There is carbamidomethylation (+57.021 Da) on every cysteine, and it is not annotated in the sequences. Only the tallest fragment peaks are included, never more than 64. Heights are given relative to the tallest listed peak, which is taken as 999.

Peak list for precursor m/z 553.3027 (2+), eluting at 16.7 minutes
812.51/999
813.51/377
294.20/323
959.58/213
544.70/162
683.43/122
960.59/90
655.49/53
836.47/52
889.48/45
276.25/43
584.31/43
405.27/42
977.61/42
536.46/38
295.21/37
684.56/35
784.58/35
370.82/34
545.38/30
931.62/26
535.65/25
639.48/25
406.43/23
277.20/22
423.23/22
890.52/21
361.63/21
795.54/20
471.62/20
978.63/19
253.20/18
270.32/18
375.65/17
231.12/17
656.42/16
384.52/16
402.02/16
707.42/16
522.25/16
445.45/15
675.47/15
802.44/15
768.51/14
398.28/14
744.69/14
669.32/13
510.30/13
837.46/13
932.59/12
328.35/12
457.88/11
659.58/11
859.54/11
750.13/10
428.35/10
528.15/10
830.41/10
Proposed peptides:
* LREANVEFK, probability 0.99
Modifications: none; Chemical formula: C49H80N14O15; Protein match: Large ribosomal subunit protein uL10 (rplJ, P42923); Location: 45-53; Observed mass: 1104.591 Da; Termini: one end was not made by the enzyme; Residues whose order the peaks leave open: L1-R2, E3-N5
What each peak is:
  294.20 y2
  423.23 y3
  836.47 y7
  584.31 b5
  683.43 b6
  812.51 b7
  959.58 b8
  276.25 y2-H2O
  405.27 y3-H2O
  795.54 b7-NH3
  655.49 a6
  931.62 a8
  684.56 b6 13C
  813.51 b7 13C
  837.46 y7 13C
  960.59 b8 13C

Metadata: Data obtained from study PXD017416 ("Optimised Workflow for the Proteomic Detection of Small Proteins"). The origin of the sample is Bacillus subtilis subsp. subtilis str. 168. Sample details: strain: 168 trp+; material: cells (intracellular proteins); extract: Lys-C digest; method: LTQ Orbitrap Elite, CID. Acquired with CID fragmentation. Fragment m/z values are accurate only to about 0.5.